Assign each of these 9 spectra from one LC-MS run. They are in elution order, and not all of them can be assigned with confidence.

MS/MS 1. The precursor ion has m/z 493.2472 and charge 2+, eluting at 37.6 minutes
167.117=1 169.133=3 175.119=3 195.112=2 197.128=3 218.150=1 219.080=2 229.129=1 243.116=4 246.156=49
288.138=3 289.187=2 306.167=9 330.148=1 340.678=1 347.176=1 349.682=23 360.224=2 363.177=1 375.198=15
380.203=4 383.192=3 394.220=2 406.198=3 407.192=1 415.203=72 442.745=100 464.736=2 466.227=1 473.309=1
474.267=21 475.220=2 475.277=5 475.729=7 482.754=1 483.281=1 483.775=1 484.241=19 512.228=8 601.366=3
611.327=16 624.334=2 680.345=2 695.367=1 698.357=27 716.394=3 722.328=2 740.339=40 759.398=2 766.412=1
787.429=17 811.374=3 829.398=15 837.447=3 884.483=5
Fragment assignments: 175.119 [y1 +R] | 246.156 [y2 +A] | 375.198 [y3 +E] | 474.267 [y4 +V] | 611.327 [y5 +H] | 306.167 [y5^2] | 698.357 [y6 +S] | 349.682 [y6^2] | 829.398 [y7 +M] | 415.203 [y7^2] | 464.736 [y8^2 +V] | 288.138 [b3 +GVM] | 512.228 [b5 +SH] | 740.339 [b7 +VE] | 811.374 [b8 +A] | 229.129 [y2-NH3] | 680.345 [y6-H2O] | 340.678 [y6-H2O^2] | 722.328 [b7-H2O] | 484.241 [precursor-H2O^2] | 219.080 [MS internal]
Top hit: GVMSHVEAR
Estimated confidence: confident
Next best: -
Monoisotopic mass: 984.4811 Da
Matched intensity: 63%
Residues the ladder does not order: none

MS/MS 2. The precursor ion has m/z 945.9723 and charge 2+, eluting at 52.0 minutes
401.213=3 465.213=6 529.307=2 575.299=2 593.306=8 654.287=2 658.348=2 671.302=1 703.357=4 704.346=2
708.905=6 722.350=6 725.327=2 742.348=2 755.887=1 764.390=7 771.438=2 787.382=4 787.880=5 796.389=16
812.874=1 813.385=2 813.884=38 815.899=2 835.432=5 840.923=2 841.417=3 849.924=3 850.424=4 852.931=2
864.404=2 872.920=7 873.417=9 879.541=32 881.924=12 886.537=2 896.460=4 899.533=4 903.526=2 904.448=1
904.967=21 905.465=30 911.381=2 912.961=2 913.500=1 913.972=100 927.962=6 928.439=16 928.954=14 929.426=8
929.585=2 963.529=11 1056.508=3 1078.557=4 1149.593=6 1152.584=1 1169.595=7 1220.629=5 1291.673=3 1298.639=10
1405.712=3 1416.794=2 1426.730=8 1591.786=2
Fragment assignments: 465.213 [y4] | 593.306 [y5 +K] | 722.350 [y6 +E] | 835.432 [y7 +I] | 963.529 [y8 +K] | 1078.557 [y9 +D] | 1149.593 [y10 +A] | 575.299 [y10^2] | 1220.629 [y11 +A] | 1291.673 [y12 +A] | 1405.712 [y13 +N] | 703.357 [y13^2] | 1591.786 [y15 +GE] | 796.389 [y15^2] | 852.931 [y16^2 +I] | 742.348 [b7] | 813.385 [b8 +A] | 1056.508 [b10 +DK] | 1169.595 [b11 +I] | 1298.639 [b12 +E] | 1426.730 [b13 +K] | 815.899 [b15^2 +GM(+15.99)] | 872.920 [b16^2 +N] | 401.213 [y4-CH4SO] | 529.307 [y5-CH4SO] | 658.348 [y6-CH4SO] | 704.346 [y6-H2O] | 771.438 [y7-CH4SO] | 899.533 [y8-CH4SO] | 764.390 [y15-CH4SO^2] | 787.382 [y15-H2O^2] | 787.880 [y15-NH3^2] | 654.287 [b6-NH3] | 725.327 [b7-NH3] | 911.381 [b9-NH3] | 864.404 [b16-NH3^2] | 913.972 [precursor-CH4SO^2] | 873.417 [b16^2+i]
Top hit: WIGENAAADKIEKGM(+15.99)NK
Estimated confidence: confident
Next best: -
Monoisotopic mass: 1889.9305 Da
Matched intensity: 55%
Residues the ladder does not order: G3-E4, G14-M15

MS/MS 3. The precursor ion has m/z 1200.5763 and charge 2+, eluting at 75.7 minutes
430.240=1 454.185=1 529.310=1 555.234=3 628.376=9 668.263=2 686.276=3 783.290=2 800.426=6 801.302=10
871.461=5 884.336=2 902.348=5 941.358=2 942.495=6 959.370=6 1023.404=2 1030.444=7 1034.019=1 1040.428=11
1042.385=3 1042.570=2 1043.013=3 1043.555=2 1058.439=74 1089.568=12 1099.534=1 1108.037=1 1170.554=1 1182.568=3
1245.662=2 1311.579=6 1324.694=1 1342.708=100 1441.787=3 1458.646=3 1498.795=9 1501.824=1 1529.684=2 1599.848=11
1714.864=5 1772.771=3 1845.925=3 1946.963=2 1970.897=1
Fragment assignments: 430.240 [y4] | 529.310 [y5 +V] | 628.376 [y6 +V] | 800.426 [y8 +GD] | 871.461 [y9 +A] | 942.495 [y10 +A] | 1089.568 [y11 +F] | 1245.662 [y13 +GV] | 1342.708 [y14 +P] | 1441.787 [y15 +V] | 1498.795 [y16 +G] | 1599.848 [y17 +T] | 1714.864 [y18 +D] | 1845.925 [y19 +M] | 1946.963 [y20 +T] | 1108.037 [y22^2 +MH] | 454.185 [b4] | 555.234 [b5 +T] | 686.276 [b6 +M] | 801.302 [b7 +D] | 902.348 [b8 +T] | 959.370 [b9 +G] | 1058.439 [b10 +V] | 1311.579 [b13 +PGV] | 1458.646 [b14 +F] | 1529.684 [b15 +A] | 1772.771 [b18 +AGD] | 1970.897 [b20 +VV] | 1324.694 [y14-H2O] | 668.263 [b6-H2O] | 783.290 [b7-H2O] | 884.336 [b8-H2O] | 941.358 [b9-H2O] | 1040.428 [b10-H2O] | 1030.444 [a10]
Top hit: ANMHTMDTGVPGVFAAGDVVTGPR
Estimated confidence: confident
Next best: -
Monoisotopic mass: 2399.1362 Da
Matched intensity: 94%
Residues the ladder does not order: A1-N2, M3-H4, G12-V13, G17-D18, T21-R24

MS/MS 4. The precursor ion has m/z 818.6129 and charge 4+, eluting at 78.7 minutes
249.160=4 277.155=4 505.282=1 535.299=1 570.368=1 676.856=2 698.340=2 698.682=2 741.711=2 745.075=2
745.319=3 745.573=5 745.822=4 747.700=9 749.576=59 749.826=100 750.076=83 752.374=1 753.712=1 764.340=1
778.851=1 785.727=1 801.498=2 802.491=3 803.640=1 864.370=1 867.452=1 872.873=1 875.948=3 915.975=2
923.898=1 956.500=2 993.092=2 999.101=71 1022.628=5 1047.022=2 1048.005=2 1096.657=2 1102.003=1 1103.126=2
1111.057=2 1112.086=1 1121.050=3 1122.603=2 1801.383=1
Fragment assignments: 864.370 [y7] | 778.851 [y13^2] | 872.873 [y15^2 +GM] | 999.101 [y26^3] | 749.576 [y26^4] | 277.155 [b2 +LY] | 764.340 [b13^2] | 249.160 [a2] | 749.826 [y26^4+i] | 750.076 [y26^4+2i]
Top hit: LYPGTYHAFFNDTGMSYNKEASEDAWEK
Estimated confidence: tentative
Next best: -

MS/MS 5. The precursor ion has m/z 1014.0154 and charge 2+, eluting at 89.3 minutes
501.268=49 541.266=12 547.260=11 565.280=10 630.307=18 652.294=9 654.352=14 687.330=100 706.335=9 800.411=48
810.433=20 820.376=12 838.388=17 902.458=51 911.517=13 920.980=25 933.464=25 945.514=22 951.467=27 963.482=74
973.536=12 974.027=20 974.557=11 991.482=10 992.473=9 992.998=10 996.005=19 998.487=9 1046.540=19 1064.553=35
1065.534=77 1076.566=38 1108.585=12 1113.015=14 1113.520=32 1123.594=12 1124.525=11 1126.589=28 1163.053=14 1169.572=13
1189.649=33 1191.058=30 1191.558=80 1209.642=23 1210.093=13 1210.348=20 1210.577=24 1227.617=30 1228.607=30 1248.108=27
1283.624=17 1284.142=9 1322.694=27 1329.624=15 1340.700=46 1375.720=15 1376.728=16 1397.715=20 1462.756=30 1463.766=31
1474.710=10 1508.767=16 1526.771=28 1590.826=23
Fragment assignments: 501.268 [y5] | 630.307 [y6 +E] | 687.330 [y7 +G] | 800.411 [y8 +I] | 963.482 [y9 +Y] | 1076.566 [y10 +L] | 1189.649 [y11 +L] | 1375.720 [y12 +W] | 1462.756 [y13 +S] | 1590.826 [y14 +Q] | 920.980 [y16^2 +HI] | 565.280 [b5] | 652.294 [b6 +S] | 838.388 [b7 +W] | 951.467 [b8 +L] | 1064.553 [b9 +L] | 1227.617 [b10 +Y] | 1340.700 [b11 +I] | 1397.715 [b12 +G] | 1526.771 [b13 +E] | 547.260 [b5-H2O] | 820.376 [b7-H2O] | 933.464 [b8-H2O] | 1046.540 [b9-H2O] | 1210.577 [b10-NH3] | 1322.694 [b11-H2O] | 1508.767 [b13-H2O] | 1376.728 [y12+i] | 1463.766 [y13+i]
Top hit: EGHIQSWLLYIGEPDAAK
Estimated confidence: confident
Next best: -
Monoisotopic mass: 2026.0160 Da
Matched intensity: 54%
Residues the ladder does not order: E1-G2, H3-I4, P14-K18

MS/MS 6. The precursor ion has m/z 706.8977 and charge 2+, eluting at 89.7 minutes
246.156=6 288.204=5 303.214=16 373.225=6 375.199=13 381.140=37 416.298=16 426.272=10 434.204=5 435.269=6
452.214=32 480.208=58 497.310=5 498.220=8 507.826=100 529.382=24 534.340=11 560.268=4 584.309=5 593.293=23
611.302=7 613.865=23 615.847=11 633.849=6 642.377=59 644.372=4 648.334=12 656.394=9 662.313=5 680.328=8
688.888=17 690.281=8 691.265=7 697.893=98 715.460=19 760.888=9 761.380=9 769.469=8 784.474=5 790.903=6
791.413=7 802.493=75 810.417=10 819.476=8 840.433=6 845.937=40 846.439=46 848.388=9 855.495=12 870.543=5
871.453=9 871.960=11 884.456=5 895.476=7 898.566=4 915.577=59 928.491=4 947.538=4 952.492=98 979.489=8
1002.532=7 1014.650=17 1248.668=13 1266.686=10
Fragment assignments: 303.214 [y2 +RK] | 416.298 [y3 +I] | 529.382 [y4 +L] | 715.460 [y5 +W] | 802.493 [y6 +S] | 915.577 [y7 +I] | 1014.650 [y8 +V] | 507.826 [y8^2] | 613.865 [y10^2 +PD] | 642.377 [y11^2 +G] | 498.220 [b5] | 611.302 [b6 +I] | 1266.686 [b11] | 633.849 [b11^2] | 381.140 [b4-H2O] | 480.208 [b5-H2O] | 593.293 [b6-H2O] | 680.328 [b7-H2O] | 979.489 [b9-H2O] | 1248.668 [b11-H2O] | 697.893 [precursor-H2O^2]
Top hit: EGPDVISWLIRK
Estimated confidence: confident
Next best: -
Monoisotopic mass: 1411.7823 Da
Matched intensity: 57%
Residues the ladder does not order: P3-D4

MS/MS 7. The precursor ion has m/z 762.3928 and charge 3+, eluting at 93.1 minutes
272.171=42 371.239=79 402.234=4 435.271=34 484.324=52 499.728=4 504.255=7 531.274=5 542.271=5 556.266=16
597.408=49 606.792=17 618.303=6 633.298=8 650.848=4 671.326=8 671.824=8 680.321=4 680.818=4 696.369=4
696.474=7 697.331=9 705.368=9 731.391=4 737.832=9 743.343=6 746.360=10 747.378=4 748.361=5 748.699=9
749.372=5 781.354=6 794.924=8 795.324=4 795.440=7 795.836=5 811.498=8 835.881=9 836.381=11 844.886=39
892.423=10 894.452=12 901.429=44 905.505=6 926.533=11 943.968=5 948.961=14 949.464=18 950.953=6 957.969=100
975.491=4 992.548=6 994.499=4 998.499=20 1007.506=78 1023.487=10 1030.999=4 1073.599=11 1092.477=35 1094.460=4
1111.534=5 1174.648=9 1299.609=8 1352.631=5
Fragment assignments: 272.171 [y2 +PR] | 371.239 [y3 +V] | 484.324 [y4 +L] | 597.408 [y5 +I] | 696.474 [y6 +V] | 811.498 [y7 +D] | 926.533 [y8 +D] | 1073.599 [y9 +F] | 1174.648 [y10 +T] | 794.924 [y14^2] | 697.331 [b6] | 499.728 [b9^2 +PM(+15.99)G] | 1111.534 [b10 +L] | 556.266 [b10^2] | 606.792 [b11^2 +T] | 680.321 [b12^2 +F] | 737.832 [b13^2 +D] | 844.886 [b15^2 +DV] | 901.429 [b16^2 +I] | 957.969 [b17^2 +L] | 1007.506 [b18^2 +V] | 671.326 [b12-H2O^2] | 835.881 [b15-H2O^2] | 892.423 [b16-H2O^2] | 948.961 [b17-H2O^2] | 998.499 [b18-H2O^2] | 671.824 [b12-H2O^2+i] | 680.818 [b12^2+i] | 836.381 [b15-H2O^2+i] | 949.464 [b17-H2O^2+i]
Top hit: MLSHDLPM(+15.99)GLTFDDVILVPR
Estimated confidence: confident
Next best: -
Monoisotopic mass: 2284.1596 Da
Matched intensity: 73%
Residues the ladder does not order: M1-L6, P7-G9, P19-R20

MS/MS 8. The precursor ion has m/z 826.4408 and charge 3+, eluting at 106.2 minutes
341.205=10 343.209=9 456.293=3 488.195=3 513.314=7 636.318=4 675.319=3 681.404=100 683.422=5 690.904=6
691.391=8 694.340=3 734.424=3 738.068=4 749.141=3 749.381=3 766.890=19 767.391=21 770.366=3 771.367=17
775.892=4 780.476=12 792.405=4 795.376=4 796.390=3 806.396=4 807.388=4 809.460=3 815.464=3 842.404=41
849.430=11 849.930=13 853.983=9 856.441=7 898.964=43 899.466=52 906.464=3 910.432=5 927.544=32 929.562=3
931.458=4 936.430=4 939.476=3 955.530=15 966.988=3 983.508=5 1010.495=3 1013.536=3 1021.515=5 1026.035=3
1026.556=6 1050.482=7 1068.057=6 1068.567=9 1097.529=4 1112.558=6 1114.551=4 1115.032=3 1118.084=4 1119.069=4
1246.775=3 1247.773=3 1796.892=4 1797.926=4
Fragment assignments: 343.209 [y3 +PAR] | 456.293 [y4 +L] | 513.314 [y5 +G] | 681.404 [y7 +PA] | 341.205 [y7^2] | 780.476 [y8 +V] | 927.544 [y9 +F] | 690.904 [y14^2] | 734.424 [y15^2 +S] | 853.983 [y18^2 +APA] | 771.367 [b7] | 842.404 [b8 +A] | 1010.495 [b10 +PA] | 1097.529 [b11 +S] | 809.460 [y17-H2O^2]
Top hit: GEGWDLLAPASPGLSVFVPAGLPAR
Estimated confidence: fairly confident
Next best: -
Monoisotopic mass: 2476.3114 Da
Matched intensity: 42%
Residues the ladder does not order: G1-L7, P9-A10, P12-V16, P19-A20, P23-R25

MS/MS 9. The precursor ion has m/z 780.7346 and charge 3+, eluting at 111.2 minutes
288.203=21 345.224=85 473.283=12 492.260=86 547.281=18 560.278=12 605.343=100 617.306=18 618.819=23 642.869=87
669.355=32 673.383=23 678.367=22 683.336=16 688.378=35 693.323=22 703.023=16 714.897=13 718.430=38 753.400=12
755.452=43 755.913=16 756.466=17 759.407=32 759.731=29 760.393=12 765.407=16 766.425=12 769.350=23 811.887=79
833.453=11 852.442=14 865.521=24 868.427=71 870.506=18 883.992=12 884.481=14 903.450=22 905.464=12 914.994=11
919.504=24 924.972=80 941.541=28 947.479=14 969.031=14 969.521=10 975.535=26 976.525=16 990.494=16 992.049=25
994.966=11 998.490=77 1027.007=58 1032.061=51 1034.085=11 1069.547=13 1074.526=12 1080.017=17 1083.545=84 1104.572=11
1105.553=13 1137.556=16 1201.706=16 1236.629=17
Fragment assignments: 288.203 [y2 +LR] | 345.224 [y3 +G] | 492.260 [y4 +M(+15.99)] | 605.343 [y5 +L] | 718.430 [y6 +L] | 975.535 [y9 +GEA] | 1104.572 [y10 +E] | 669.355 [b7] | 903.450 [b9 +SF] | 990.494 [b10 +S] | 1137.556 [b11 +F] | 1236.629 [b12 +V] | 1069.547 [y20-H2O^2] | 759.407 [precursor-CH4SO^3]
Top hit: SPAVSNLSFSFVEGEALLM(+15.99)GLR
Estimated confidence: confident
Next best: -
Monoisotopic mass: 2339.1831 Da
Matched intensity: 28%
Residues the ladder does not order: S1-L7, S8-F9, G14-A16, L21-R22

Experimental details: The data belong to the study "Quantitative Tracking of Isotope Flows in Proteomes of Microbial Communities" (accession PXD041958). The study develops a proteomic stable isotope probing method that identifies and quantifies 15N incorporation into thousands of proteins from microbial community samples. It was validated with acid mine drainage biofilm standards of known 15N enrichment and then used to follow 15N flow from established into regrowing biofilms over time. These runs are repeat injections of one dynamic SIP sample at the first time point. The digest was prepared with trypsin. Acquisition details: instrument LTQ Orbitrap Velos, fragmentation CID.